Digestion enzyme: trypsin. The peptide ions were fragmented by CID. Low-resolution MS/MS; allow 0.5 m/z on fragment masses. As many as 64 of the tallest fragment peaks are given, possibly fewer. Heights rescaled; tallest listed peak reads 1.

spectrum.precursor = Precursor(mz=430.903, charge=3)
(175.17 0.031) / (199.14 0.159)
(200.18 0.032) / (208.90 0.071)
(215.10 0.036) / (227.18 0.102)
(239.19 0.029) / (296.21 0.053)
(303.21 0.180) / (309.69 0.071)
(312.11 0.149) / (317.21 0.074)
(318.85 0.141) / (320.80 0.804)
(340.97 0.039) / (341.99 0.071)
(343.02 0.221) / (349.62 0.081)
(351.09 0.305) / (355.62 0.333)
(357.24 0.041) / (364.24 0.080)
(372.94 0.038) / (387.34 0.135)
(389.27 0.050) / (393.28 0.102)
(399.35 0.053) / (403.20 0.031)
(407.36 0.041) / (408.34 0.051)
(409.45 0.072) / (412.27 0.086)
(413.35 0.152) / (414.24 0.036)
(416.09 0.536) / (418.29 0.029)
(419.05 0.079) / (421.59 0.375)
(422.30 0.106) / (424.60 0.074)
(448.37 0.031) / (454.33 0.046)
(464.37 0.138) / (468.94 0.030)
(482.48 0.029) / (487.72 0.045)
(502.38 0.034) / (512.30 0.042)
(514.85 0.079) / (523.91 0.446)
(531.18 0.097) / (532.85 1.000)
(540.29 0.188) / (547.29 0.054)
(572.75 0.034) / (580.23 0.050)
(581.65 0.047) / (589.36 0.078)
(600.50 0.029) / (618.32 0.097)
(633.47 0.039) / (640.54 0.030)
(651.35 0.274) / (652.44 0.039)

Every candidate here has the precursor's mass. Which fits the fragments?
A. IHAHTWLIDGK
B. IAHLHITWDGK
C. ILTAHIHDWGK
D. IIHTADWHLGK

D, peptide IIHTADWHLGK.

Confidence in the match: very strong
Fragment ions: 199.14 a2 | 227.18 b2 | 320.80 y5++ | 355.62 y9+++ | 364.24 b3 | 393.28 y10+++ | 454.33 y4 | 464.37 y8++ | 532.85 y9++ | 651.35 b6 | 652.44 b6 M+1